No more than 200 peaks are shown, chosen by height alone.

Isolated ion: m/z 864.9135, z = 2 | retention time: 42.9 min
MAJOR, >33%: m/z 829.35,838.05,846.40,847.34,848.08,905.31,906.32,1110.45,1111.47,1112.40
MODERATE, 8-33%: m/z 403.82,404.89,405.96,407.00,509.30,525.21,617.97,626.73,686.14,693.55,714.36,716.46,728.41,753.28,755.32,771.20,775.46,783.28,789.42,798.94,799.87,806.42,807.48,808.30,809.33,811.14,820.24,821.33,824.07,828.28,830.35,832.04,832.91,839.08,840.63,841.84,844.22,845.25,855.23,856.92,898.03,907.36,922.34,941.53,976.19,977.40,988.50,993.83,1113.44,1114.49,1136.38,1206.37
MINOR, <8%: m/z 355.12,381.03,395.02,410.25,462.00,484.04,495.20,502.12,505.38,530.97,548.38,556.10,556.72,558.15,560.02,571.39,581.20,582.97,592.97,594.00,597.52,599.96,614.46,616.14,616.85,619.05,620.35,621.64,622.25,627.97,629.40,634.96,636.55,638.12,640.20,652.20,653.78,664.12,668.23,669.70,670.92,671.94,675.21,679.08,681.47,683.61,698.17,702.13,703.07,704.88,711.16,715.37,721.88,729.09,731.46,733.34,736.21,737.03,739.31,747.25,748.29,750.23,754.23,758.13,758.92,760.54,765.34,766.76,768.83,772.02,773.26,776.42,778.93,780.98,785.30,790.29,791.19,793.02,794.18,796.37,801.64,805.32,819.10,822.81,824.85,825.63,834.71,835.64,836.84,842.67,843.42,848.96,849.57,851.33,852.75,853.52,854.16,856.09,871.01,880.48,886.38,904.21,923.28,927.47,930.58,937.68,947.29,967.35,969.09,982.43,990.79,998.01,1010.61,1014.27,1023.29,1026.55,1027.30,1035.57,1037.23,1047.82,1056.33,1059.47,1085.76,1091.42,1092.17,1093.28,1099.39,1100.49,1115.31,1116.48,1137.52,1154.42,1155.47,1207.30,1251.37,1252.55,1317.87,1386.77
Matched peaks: 905.31 -> y8 | 906.32 -> y8 M+1 | 808.30 -> y7 | 753.28 -> b7 | 976.19 -> y9 | 509.30 -> y4 | 809.33 -> y7 M+1 | 806.42 -> b8-18 | 1206.37 -> y11 | 1091.42 -> y10 | 754.23 -> b7 M+1 | 711.16 -> y6 | 620.35 -> b6-18 | 1207.30 -> y11 M+1
Hits: {"LPALQDDAPPSDNYGR": 0.90}
Mass error: +0.6 ppm
Intensity explained: 12%
Cleavages seen: 7 of 15
Order taken from the database: L1-Q5, S11-D12, N13-R16

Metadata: Digest: trypsin. Precursors were fragmented using CID. Expect fragment mass errors of up to 0.5 m/z.